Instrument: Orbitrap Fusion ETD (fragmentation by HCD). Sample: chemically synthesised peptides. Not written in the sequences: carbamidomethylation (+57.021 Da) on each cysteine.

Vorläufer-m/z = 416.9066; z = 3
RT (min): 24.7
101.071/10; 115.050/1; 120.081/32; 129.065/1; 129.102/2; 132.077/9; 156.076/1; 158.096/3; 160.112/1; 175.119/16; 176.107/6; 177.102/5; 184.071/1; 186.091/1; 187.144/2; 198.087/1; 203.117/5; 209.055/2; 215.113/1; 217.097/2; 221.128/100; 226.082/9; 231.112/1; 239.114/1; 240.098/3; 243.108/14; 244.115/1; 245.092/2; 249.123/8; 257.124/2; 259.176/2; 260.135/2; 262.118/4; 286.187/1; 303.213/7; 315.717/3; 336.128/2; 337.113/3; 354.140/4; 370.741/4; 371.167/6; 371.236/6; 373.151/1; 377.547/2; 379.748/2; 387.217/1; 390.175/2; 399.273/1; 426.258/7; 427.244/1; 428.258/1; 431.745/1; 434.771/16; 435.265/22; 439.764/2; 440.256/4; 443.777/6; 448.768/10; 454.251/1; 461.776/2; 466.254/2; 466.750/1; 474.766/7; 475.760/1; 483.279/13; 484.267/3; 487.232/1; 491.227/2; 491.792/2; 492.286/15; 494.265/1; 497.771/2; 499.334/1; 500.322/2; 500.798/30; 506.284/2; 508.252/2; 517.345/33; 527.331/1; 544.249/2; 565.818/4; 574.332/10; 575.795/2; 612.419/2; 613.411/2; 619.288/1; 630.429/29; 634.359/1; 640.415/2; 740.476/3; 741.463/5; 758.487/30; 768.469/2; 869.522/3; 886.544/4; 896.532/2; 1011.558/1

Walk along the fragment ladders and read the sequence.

From precursor m/z 416.9066 and charge 3+, the neutral mass comes to 1247.698 Da.

The y ladder begins at 19.018 (water plus a proton) and is read from the C-terminus:
y1 175.119: +156.101 = R
y2 303.213: +128.094 = K
y4 517.345: +214.132 = a gap, perhaps L/I + T
y5 630.429: +113.084 = L/I
y6 758.487: +128.058 = Q
y7 886.544: +128.057 = Q
From the final y ion to the full peptide (MH+): 362.16 = a gap (residues unknown)

The b ladder begins at 1.007 (a proton) and is read from the N-terminus:
b2 249.123: +248.116 = a gap, perhaps F + T
b4 491.227: +242.104 = a gap, perhaps N + Q
b5 619.288: +128.061 = Q

Between the cleavages of b 249.123 and y 886.544, by the precursor mass: 114.05 = N

From these steps alone: {248.116}NQQL{214.132}KR. Any L could be I.

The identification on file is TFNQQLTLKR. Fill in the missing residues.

248.116: TF, 248.116 by calculation
214.132: TL, 214.132 by calculation
Peptide mass: 1247.699 Da (calculated).

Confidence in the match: 99%
Assignments: 175.119 -> y1 | 303.213 -> y2 | 517.345 -> y4 | 259.176 -> y4²⁺ | 630.429 -> y5 | 315.717 -> y5²⁺ | 758.487 -> y6 | 379.748 -> y6²⁺ | 886.544 -> y7 | 443.777 -> y7²⁺ | 500.798 -> y8²⁺ | 574.332 -> y9²⁺ | 249.123 -> b2 | 491.227 -> b4 | 619.288 -> b5 | 286.187 -> y2-NH3 | 399.273 -> y3-NH3 | 499.334 -> y4-H2O | 500.322 -> y4-NH3 | 612.419 -> y5-H2O | 740.476 -> y6-H2O | 741.463 -> y6-NH3 | 370.741 -> y6-H2O²⁺ | 371.236 -> y6-NH3²⁺ | 869.522 -> y7-NH3 | 434.771 -> y7-H2O²⁺ | 435.265 -> y7-NH3²⁺ | 491.792 -> y8-H2O²⁺ | 492.286 -> y8-NH3²⁺ | 565.818 -> y9-NH3²⁺ | 231.112 -> b2-H2O | 221.128 -> a2 | 215.113 -> int. NQ-CO | 243.108 -> int. NQ | 257.124 -> int. QQ | 262.118 -> int. FN | 371.167 -> int. NQQ | 390.175 -> int. FNQ | 101.071 -> Imm-Q | 120.081 -> Imm-F | 244.115 -> int. NQ 13C